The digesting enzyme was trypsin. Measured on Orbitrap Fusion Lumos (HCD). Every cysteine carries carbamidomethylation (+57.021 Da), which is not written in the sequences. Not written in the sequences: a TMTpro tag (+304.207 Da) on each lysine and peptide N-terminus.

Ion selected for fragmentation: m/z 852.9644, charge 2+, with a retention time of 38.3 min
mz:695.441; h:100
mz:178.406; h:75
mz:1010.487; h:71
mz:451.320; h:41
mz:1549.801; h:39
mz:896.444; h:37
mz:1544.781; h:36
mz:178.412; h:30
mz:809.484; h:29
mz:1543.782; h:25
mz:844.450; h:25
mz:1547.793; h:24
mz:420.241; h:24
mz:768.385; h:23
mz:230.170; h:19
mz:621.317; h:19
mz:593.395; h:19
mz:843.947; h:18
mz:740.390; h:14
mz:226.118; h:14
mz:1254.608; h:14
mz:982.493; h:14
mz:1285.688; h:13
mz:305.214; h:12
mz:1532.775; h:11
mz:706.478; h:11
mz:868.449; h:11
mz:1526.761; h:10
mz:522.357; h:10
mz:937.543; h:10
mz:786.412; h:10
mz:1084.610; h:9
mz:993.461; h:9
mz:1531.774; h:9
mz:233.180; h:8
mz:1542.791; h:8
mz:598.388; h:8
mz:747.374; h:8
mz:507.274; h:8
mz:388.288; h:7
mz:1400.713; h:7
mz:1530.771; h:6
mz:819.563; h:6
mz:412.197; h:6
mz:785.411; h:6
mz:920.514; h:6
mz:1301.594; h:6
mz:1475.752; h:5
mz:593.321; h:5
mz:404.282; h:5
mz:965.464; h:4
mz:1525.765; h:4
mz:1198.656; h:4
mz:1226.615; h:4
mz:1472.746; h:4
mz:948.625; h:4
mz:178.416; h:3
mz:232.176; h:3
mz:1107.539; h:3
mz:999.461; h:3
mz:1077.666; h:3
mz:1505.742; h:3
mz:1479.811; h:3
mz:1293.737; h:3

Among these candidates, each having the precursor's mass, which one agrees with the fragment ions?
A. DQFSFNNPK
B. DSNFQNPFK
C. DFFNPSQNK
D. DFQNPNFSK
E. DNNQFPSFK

B

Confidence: 0.99
Fragment matches:
| m/z | ion |
|---|---|
| 305.214 | tag ion |
| 420.241 | b1 |
| 451.320 | y1 |
| 507.274 | b2 |
| 593.321 | a3 |
| 598.388 | y2 |
| 621.317 | b3 |
| 695.441 | y3 |
| 740.390 | a4 |
| 768.385 | b4 |
| 809.484 | y4 |
| 844.450 | parent-NH3²⁺ |
| 868.449 | a5 |
| 896.444 | b5 |
| 920.514 | y5-NH3 |
| 937.543 | y5 |
| 982.493 | a6 |
| 993.461 | b6-NH3 |
| 1010.487 | b6 |
| 1084.610 | y6 |
| 1107.539 | b7 |
| 1198.656 | y7 |
| 1226.615 | a8 |
| 1254.608 | b8 |
| 1285.688 | y8 |